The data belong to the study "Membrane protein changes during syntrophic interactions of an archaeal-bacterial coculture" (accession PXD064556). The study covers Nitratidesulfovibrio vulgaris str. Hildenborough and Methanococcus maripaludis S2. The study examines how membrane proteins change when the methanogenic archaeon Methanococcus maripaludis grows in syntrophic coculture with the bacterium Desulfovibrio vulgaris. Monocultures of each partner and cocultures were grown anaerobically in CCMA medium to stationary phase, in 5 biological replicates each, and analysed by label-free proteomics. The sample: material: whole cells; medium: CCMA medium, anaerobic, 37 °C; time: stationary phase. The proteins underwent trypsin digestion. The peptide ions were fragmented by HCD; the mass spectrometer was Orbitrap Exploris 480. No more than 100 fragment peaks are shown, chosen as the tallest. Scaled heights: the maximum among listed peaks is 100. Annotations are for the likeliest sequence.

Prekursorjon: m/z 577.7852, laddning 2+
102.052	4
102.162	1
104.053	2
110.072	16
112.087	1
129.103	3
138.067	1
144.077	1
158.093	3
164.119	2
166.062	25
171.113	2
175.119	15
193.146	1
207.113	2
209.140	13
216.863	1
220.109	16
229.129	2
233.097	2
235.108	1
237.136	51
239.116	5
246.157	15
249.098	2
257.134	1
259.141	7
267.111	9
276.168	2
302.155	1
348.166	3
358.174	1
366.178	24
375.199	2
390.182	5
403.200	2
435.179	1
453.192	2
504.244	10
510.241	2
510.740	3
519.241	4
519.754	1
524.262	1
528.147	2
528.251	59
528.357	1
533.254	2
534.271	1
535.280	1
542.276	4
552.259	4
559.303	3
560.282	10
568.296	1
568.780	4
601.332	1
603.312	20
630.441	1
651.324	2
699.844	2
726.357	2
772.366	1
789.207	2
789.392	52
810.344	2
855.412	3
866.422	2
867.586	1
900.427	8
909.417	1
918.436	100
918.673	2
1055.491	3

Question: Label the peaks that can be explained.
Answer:
* 175.119 = y(1) +R
* 246.157 = y(2) +A
* 375.199 = y(3) +E
* 504.244 = y(4) +E
* 603.312 = y(5) +V
* 789.392 = y(6) +W
* 918.436 = y(7) +E
* 1055.491 = y(8) +H
* 528.251 = y(8)++
* 237.136 = b(2) +VH
* 366.178 = b(3) +E
* 552.259 = b(4) +W
* 651.324 = b(5) +V
* 909.417 = b(7) +EE
* 158.093 = y(1)-NH3
* 229.129 = y(2)-NH3
* 358.174 = y(3)-NH3
* 772.366 = y(6)-NH3
* 900.427 = y(7)-H2O
* 519.241 = y(8)-H2O++
* 348.166 = b(3)-H2O
* 209.140 = a(2)
* 524.262 = a(4)
* 568.780 = p-H2O++
* 239.116 = internal HE-CO
* 249.098 = internal HE-H2O
* 267.111 = internal HE
* 435.179 = internal HEW-H2O
* 453.192 = internal HEW
* 110.072 = imm H
* 112.087 = imm R-NH3

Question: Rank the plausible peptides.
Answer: {"VHEWVEEAR": "99%"}